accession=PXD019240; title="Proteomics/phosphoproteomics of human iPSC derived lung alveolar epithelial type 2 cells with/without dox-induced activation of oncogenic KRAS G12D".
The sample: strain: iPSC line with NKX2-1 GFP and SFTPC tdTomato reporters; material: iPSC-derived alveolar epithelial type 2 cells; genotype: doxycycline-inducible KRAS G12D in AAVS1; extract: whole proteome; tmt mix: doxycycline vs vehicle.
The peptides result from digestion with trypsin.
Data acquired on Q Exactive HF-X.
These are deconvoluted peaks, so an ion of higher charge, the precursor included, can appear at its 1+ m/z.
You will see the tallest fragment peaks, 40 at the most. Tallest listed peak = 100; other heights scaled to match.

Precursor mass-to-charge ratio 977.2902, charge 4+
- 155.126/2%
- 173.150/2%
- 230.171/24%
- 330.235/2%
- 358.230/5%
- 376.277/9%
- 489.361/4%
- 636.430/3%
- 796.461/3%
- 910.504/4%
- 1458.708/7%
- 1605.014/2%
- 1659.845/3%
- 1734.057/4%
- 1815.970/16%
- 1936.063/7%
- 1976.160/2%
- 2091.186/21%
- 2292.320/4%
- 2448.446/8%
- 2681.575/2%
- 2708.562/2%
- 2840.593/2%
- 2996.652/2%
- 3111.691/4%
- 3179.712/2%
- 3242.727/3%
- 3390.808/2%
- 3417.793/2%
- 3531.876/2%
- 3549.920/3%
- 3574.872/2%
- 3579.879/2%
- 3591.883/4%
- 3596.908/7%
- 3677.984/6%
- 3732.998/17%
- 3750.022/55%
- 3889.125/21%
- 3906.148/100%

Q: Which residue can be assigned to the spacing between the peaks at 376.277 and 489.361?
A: A residue mass of 113.084, that of leucine or isoleucine (L/I), matches the observed gap of 113.084.

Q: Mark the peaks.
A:
  376.28 y1
  489.36 y2
  636.43 y3
  796.46 y4
  910.50 y5
  1458.71 y9
  1815.97 y10
  358.23 b1
  1605.01 b8
  1734.06 b9
  1976.16 b11
  2091.19 b12
  2448.45 b13
  2708.56 b15
  2996.65 b17
  3417.79 b20
  3531.88 y21-17
  330.24 a1
  3906.15 prec
  230.17 tag ion

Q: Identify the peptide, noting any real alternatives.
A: [TMT6plex]-QLNK[TMT6plex]GTFK[TMT6plex]EQNDK[TMT6plex]PYC[Carbamidomethyl]QNC[Carbamidomethyl]FLK[TMT6plex]
Certainty: secure
Competing matches: none

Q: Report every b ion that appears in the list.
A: b1, b8, b9, b11, b12, b13, b15, b17 and b20.

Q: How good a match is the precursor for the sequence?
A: The error is +0.3 ppm relative to the theoretical m/z of 977.2899.